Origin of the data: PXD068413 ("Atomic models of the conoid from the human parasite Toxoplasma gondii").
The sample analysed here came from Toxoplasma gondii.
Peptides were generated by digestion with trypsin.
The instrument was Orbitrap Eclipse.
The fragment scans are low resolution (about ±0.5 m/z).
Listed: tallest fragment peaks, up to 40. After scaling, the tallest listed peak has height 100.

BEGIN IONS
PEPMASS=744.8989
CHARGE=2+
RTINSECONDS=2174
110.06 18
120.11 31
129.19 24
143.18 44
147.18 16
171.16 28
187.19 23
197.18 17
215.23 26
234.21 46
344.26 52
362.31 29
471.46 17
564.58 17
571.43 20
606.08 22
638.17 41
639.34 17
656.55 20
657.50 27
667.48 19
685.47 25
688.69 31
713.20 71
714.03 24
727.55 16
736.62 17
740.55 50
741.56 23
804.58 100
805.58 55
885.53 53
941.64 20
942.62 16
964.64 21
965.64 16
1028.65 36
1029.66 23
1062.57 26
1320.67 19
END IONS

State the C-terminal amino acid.
Residue: lysine (K).

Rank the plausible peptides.
ITFVSHPGVM(ox)AVSK (confidence 0.99)

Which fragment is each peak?
m/z 110.06: imm. H
m/z 120.11: imm. F
m/z 129.19: y1-H2O
m/z 147.18: y1
m/z 187.19: a2
m/z 197.18: b2-H2O
m/z 215.23: b2
m/z 234.21: y2
m/z 344.26: b3-H2O
m/z 362.31: b3
m/z 471.46: y9^2+
m/z 564.58: y11^2+
m/z 638.17: y12^2+
m/z 657.50: a6
m/z 667.48: b6-H2O
m/z 685.47: b6
m/z 688.69: y13^2+
m/z 804.58: y8
m/z 805.58: y8 iso1
m/z 941.64: y9
m/z 1028.65: y10
m/z 1029.66: y10 iso1